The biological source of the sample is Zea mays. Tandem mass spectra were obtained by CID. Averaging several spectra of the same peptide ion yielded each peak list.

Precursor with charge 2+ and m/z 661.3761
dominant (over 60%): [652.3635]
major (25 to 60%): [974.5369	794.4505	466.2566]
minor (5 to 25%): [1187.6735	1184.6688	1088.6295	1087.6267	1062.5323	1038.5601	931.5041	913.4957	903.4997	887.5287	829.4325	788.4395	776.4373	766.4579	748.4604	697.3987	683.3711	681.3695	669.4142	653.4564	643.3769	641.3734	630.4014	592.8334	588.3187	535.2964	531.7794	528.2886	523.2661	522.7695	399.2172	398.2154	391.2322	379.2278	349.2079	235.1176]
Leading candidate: HPISVFLHMLK
Est. probability: 99%
Mods: none
Monoisotopic mass: 1320.7376 Da
Share of listed intensity explained: 85%
Backbone bonds with an ion: 10 of 10
Order not fixed by the main ion series: none
Annotated peaks: 652.3635 precursor-H2O^2+; 466.2566 b(8)^2+; 794.4505 b(7); 974.5369 y(8); 528.2886 y(4); 1184.6688 y(10); 776.4373 b(7)-H2O; 592.8334 y(10)^2+; 235.1176 b(2); 1088.6295 y(9) M+1; 766.4579 a(7); 588.3187 b(10)^2+; 531.7794 b(9)^2+; 1087.6267 y(9); 681.3695 b(6); 788.4395 y(6); 931.5041 b(8); 391.2322 y(3); 913.4957 b(8)-H2O; 1062.5323 b(9); 641.3734 y(5); 535.2964 y(9)-H2O^2+; 903.4997 a(8); 523.2661 b(9)-H2O^2+ M+1; 522.7695 b(9)-H2O^2+; 887.5287 y(7); 398.2154 int FLH